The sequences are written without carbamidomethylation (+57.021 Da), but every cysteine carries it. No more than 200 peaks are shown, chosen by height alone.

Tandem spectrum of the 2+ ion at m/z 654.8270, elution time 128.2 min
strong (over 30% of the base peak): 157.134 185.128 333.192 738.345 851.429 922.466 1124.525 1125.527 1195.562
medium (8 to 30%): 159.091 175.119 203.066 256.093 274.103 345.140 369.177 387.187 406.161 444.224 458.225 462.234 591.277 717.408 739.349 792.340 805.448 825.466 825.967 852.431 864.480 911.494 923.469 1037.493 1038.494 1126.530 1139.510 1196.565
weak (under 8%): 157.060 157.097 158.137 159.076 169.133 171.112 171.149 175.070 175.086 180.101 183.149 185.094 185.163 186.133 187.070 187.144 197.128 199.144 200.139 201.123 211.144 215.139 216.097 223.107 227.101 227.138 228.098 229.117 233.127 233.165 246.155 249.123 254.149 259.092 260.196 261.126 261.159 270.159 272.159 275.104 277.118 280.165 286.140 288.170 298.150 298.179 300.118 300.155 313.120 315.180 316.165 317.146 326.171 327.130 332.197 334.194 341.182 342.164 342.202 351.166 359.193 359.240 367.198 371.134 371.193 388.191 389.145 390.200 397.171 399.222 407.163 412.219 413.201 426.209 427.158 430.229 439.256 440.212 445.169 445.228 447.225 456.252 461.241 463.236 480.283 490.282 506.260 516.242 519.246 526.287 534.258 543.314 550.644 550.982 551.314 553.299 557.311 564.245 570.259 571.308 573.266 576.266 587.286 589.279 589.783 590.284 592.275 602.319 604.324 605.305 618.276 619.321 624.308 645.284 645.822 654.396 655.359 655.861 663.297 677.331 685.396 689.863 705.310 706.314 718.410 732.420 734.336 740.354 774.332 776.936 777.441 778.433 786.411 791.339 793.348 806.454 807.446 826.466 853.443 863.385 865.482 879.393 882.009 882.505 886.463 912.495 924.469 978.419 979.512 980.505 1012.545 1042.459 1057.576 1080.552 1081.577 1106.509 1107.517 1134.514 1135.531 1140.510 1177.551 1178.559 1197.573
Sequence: LASDALFEEWK
Confidence: 0.99
Not ruled out: nothing close
Chemical formula: C61H89N13O19 | Intensity explained: 69% | Bond coverage: 9 of 10 | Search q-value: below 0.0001 | Source protein: Uncharacterized protein (aq_199, O66578) | Organism: Aquifex aeolicus | Observed mass: 1307.639 Da
Peak labels: y_2+ at 333.192; y_3+ at 462.234; y_4+ at 591.277; y_5+ at 738.345; y_6+ at 851.429; y_7+ at 922.466; y_8+ at 1037.493; y_8++ at 519.246; y_9+ at 1124.525; y_10+ at 1195.562; b_2+ at 185.128; b_3+ at 272.159; b_4+ at 387.187; b_5+ at 458.225; b_6+ at 571.308; y_2-H2O+ at 315.180; y_2-NH3+ at 316.165; y_3-H2O+ at 444.224; y_4-H2O+ at 573.266; y_9-H2O+ at 1106.509; y_10-H2O+ at 1177.551; y_10-H2O++ at 589.279; b_3-H2O+ at 254.149; b_4-H2O+ at 369.177; b_5-H2O+ at 440.212; b_6-H2O+ at 553.299; a_2+ at 157.134; a_4+ at 359.193; a_5+ at 430.229; a_6+ at 543.314; prec-H2O++ at 645.822; int AS at 159.076; int SD-CO at 175.070; int DA at 187.070; int SD at 203.066; int LF-CO at 233.165; int FE-CO at 249.123; int ASD-H2O at 256.093; int EE at 259.092; int LF at 261.159; int ASD at 274.103; int FE at 277.118; int DAL at 300.155; int ALF at 332.197; int ASDA at 345.140; int LFE at 390.200; int FEE at 406.161; int EEW-H2O at 427.158; int EEW at 445.169; int DALF at 447.225; int ALFE at 461.241; immonium W at 159.091; a_2+ iso1 at 158.137; b_2+ iso1 at 186.133; int ASD iso1 at 275.104; y_2+ iso1 at 334.194; b_4+ iso1 at 388.191; int FEE iso1 at 407.163; y_3-H2O+ iso1 at 445.228; y_3+ iso1 at 463.236; y_10-H2O++ iso1 at 589.783; y_5+ iso1 at 739.349; y_5+ iso2 at 740.354; y_6+ iso1 at 852.431; y_7+ iso1 at 923.469; y_7+ iso2 at 924.469; y_8+ iso1 at 1038.494; y_9-H2O+ iso1 at 1107.517; y_9+ iso1 at 1125.527; y_9+ iso2 at 1126.530; y_10-H2O+ iso1 at 1178.559; y_10+ iso1 at 1196.565; y_10+ iso2 at 1197.573

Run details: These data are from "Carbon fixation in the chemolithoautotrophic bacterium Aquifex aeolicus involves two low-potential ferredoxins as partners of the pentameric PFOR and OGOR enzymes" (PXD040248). The sample was sourced from Aquifex aeolicus. Sample conditions: strain: VF5; material: cells; medium: SME mineral medium with thiosulfate under H2/CO2; time: late exponential phase; extract: total protein extract (5% SDS), S-Trap digestion. Digestion of the proteins employed trypsin. Fragmentation was carried out by HCD, with Q Exactive as the instrument.